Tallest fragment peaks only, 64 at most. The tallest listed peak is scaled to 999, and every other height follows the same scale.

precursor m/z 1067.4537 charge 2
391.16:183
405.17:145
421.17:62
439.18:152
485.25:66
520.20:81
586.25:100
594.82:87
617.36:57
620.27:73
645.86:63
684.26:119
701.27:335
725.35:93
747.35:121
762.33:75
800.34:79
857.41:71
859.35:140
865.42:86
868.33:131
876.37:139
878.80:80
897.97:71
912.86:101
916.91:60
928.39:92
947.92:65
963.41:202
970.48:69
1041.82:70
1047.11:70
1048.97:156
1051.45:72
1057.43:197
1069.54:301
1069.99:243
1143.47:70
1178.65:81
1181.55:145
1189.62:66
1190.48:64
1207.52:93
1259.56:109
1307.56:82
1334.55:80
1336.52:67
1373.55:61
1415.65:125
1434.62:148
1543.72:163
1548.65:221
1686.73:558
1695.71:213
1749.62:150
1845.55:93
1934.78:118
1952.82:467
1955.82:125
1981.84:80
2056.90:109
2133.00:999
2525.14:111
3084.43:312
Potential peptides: {"LM(+15.99)GSLDENSDQQVDFQEY": "secure, 99%"}
PTMs: oxidation on M2
Calculated monoisotopic mass: 2132.8844 Da
Error: +3.9 ppm
Intensity explained: 33%
Bonds covered: 10 of 17
Taxon: Homo sapiens
Precursor neutral mass: 2132.893 Da
Fragment matches: 439.18 [y3], 586.25 [y4], 701.27 [y5], 800.34 [y6], 928.39 [y7], 405.17 [b4], 762.33 [b7], 876.37 [b8], 963.41 [b9], 1334.55 [b12], 1548.65 [b14], 1695.71 [b15], 1952.82 [b17], 421.17 [y3-18], 684.26 [y5-17], 859.35 [b8-17], 1934.78 [b17-18], 391.16 [internal-DFQ], 520.20 [internal-DFQE]

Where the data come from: Organism(s): Homo sapiens. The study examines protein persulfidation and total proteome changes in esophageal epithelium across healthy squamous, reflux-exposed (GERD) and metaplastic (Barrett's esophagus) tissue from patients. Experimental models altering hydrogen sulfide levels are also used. Experimental condition: material: esophageal biopsy. Enzymatic digestion was performed using trypsin. Source instrument: timsTOF Pro 2.